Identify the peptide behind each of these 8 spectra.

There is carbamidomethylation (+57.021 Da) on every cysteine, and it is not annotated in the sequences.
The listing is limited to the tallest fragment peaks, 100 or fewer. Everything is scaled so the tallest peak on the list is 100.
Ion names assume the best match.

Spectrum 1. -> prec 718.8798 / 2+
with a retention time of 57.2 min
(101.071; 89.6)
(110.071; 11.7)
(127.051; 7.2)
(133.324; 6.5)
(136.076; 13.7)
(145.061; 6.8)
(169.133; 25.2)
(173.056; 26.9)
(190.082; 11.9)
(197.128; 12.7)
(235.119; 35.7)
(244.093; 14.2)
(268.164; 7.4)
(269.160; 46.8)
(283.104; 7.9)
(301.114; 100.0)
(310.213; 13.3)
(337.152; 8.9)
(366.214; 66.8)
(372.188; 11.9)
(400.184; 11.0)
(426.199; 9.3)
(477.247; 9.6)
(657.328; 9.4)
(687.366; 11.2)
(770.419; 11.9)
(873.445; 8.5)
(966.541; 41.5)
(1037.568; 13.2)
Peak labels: 301.114: b(3) | 101.071: imm. Q | 366.214: y(3) | 269.160: y(2) | 966.541: y(8) | 235.119: int PH | 173.056: b(2) | 169.133: int PV-CO | 244.093: int DQ | 136.076: imm. Y | 310.213: int PVL | 1037.568: y(9) | 197.128: int PV | 770.419: y(6) | 372.188: a(4) | 110.071: imm. H | 400.184: b(4) | 477.247: y(4)-NH3 | 283.104: b(3)-H2O | 268.164: int VAP | 145.061: a(2)
Proposed sequence: GDQVAPVLYQPHL, probability 99%
Mods: none
Monoisotopic mass: 1435.7460 Da
Mass error: -0.6 ppm
Taxon: Homo sapiens

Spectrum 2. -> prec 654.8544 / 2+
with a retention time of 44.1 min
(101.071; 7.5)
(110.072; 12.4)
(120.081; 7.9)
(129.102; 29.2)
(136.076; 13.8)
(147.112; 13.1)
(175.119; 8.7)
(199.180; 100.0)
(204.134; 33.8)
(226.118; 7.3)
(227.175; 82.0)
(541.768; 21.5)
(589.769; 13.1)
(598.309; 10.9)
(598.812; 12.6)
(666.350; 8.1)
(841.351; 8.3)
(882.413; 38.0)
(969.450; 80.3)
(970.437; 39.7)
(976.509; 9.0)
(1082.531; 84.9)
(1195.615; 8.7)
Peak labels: 199.180: a(2) | 1082.531: y(10) | 227.175: b(2) | 969.450: y(9) | 882.413: y(8) | 204.134: y(2) | 129.102: y(1)-H2O | 541.768: y(10)++ | 147.112: y(1) | 598.812: y(11)++ M+1 | 598.309: y(11)++ | 1195.615: y(11) | 666.350: y(6)
Proposed sequence: LLLSSETPIEGK with a sodium ion in place of a proton (+21.982 Da); the site is not settled, probability 90%
Taxon: Homo sapiens

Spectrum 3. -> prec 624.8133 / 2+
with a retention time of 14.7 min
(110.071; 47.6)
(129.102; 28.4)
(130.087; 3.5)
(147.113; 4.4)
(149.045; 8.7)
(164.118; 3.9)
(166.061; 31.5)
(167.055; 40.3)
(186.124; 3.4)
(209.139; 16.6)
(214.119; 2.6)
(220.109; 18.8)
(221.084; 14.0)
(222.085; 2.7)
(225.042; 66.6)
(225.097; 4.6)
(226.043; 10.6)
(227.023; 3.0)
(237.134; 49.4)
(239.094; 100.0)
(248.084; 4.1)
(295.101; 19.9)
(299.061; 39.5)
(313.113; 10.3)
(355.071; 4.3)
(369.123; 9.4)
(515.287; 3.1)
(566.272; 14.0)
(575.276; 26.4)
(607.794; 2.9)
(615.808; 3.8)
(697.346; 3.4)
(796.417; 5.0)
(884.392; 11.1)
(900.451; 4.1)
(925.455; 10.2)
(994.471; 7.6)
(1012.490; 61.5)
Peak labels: 1012.490: y(9) | 237.134: b(2) | 110.071: imm. H | 129.102: y(1)-H2O | 575.276: y(10)++ | 209.139: a(2) | 566.272: y(10)-H2O++ | 925.455: y(8) | 994.471: y(9)-H2O | 796.417: y(7) | 147.113: y(1) | 615.808: precursor-H2O++ | 130.087: y(1)-NH3 | 697.346: y(6)
Proposed sequence: VHSEVASLQEK, carrying a sodium ion in place of a proton (+21.982 Da) at an undetermined site, probability 90%
Taxon: Homo sapiens

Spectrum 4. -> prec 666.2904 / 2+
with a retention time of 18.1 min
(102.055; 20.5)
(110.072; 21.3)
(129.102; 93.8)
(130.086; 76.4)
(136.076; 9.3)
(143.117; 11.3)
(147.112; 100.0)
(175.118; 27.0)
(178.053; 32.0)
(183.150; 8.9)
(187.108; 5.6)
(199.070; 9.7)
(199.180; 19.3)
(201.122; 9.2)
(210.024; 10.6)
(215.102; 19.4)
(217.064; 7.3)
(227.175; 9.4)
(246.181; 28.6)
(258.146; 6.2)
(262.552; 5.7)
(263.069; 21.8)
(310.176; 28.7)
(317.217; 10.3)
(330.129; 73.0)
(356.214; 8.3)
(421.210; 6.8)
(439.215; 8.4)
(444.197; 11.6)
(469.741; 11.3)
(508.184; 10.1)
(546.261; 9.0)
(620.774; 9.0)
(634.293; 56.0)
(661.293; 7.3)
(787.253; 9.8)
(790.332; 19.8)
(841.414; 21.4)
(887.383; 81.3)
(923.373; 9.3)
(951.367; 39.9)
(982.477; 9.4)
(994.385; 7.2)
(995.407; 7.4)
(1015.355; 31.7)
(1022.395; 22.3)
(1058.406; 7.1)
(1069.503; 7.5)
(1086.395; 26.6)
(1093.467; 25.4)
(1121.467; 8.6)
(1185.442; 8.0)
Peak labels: 147.112: y(1) | 129.102: y(1)-H2O | 130.086: y(1)-NH3 | 634.293: precursor-CH4SO++ | 951.367: b(9)-CH4SO | 1015.355: b(9) | 246.181: y(2) | 1086.395: b(10) | 1022.395: b(10)-CH4SO | 263.069: b(2) | 102.055: imm. E | 317.217: y(3) | 787.253: b(7) | 199.070: b(2)-CH4SO | 982.477: y(9) | 1121.467: b(11)-CH4SO | 1069.503: y(10) | 1058.406: a(10)
Proposed sequence: M(ox)DSTANEVEAVK + a sodium ion in place of a proton (+21.982 Da) (site open), probability 90%
Taxon: Homo sapiens

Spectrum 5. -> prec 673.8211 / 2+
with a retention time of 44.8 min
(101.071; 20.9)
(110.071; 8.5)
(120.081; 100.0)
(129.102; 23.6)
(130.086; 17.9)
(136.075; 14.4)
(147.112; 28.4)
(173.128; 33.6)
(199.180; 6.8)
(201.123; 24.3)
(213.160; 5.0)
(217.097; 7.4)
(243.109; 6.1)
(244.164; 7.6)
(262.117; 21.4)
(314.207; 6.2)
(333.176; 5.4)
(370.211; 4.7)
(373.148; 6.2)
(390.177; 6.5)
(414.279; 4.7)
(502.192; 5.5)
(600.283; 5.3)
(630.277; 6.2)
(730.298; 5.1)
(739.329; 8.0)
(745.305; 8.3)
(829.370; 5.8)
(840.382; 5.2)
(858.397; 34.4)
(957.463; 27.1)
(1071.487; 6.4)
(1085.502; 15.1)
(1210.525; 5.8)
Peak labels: 120.081: imm. F | 858.397: y(7) | 147.112: y(1) | 957.463: y(8) | 129.102: y(1)-H2O | 262.117: b(2) | 101.071: imm. Q | 130.086: y(1)-NH3 | 1085.502: y(9) | 745.305: y(6) | 739.329: b(6) | 390.177: b(3) | 1071.487: b(9) | 373.148: b(3)-NH3 | 243.109: int NQ | 333.176: y(3) | 600.283: y(10)++ | 840.382: y(7)-H2O | 213.160: int VL
Proposed sequence: FNQVLDQFGEK with a sodium ion in place of a proton (+21.982 Da) (unlocalised), probability 90%
Taxon: Homo sapiens

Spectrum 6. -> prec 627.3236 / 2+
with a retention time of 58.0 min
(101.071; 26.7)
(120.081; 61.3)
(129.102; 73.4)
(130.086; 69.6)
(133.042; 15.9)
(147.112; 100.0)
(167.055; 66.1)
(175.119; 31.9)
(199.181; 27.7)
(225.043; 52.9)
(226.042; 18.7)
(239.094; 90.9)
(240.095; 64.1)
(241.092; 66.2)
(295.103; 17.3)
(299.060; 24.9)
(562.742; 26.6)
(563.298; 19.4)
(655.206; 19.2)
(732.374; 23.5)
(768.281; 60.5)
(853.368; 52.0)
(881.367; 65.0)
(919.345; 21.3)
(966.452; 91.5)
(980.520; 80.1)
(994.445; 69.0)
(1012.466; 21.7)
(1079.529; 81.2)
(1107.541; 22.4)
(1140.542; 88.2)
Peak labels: 147.112: y(1) | 966.452: a(8) | 1140.542: y(9) | 980.520: y(8) | 129.102: y(1)-H2O | 130.086: y(1)-NH3 | 994.445: b(8) | 881.367: b(7) | 768.281: b(6) | 853.368: a(7) | 1107.541: b(9) | 655.206: b(5) | 133.042: imm. C(cam)
Proposed sequence: ICDDELILIK plus a sodium ion in place of a proton (+21.982 Da), site not determined, probability 90%
Taxon: Homo sapiens

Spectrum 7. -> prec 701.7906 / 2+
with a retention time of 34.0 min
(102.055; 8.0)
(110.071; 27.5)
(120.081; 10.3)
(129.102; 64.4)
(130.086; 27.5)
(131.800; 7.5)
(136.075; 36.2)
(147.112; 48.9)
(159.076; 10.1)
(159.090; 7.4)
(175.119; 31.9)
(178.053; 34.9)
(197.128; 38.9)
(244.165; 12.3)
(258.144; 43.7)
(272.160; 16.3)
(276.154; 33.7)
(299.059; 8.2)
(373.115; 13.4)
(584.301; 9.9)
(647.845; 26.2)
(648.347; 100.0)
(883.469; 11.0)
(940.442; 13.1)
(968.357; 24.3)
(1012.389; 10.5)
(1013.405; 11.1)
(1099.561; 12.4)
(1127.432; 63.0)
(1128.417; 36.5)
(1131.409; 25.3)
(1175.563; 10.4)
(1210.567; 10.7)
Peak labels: 129.102: y(1)-H2O | 1127.432: b(9) | 147.112: y(1) | 258.144: y(2)-H2O | 136.075: imm. Y | 276.154: y(2) | 130.086: y(1)-NH3 | 968.357: y(7) | 272.160: b(3) | 244.165: a(3) | 1012.389: b(8) | 159.076: b(2) | 102.055: imm. E
Proposed sequence: TGLYNYYDDEK, carrying a sodium ion in place of a proton (+21.982 Da) at an undetermined site, probability 90%
Taxon: Homo sapiens

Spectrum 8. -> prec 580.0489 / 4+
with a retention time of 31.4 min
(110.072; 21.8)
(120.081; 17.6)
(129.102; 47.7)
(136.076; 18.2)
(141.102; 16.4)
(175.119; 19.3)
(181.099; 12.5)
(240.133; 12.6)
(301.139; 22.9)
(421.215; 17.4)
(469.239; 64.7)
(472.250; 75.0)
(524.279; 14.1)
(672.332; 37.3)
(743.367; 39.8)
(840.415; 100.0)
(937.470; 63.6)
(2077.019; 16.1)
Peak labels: 840.415: y(8) | 472.250: y(4) | 469.239: y(9)++ | 937.470: y(9) | 743.367: y(7) | 672.332: y(6) | 110.072: imm. H | 175.119: y(1) | 240.133: int PAA
Proposed sequence: PSSNLSSHSLEKLPPAAEPAER, probability 90%
Mods: none
Monoisotopic mass: 2316.1710 Da
Mass error: -1.9 ppm
Taxon: Homo sapiens

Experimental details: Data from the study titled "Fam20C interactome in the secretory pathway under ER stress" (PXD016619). Derived from Homo sapiens. The sample: strain: HepG2; material: cells; genotype: FLAG-tagged Fam20C overexpression; extract: anti-FLAG immunoprecipitation, in-gel digest. Protease used: trypsin. Fragment spectra were generated by HCD and measured on Q Exactive.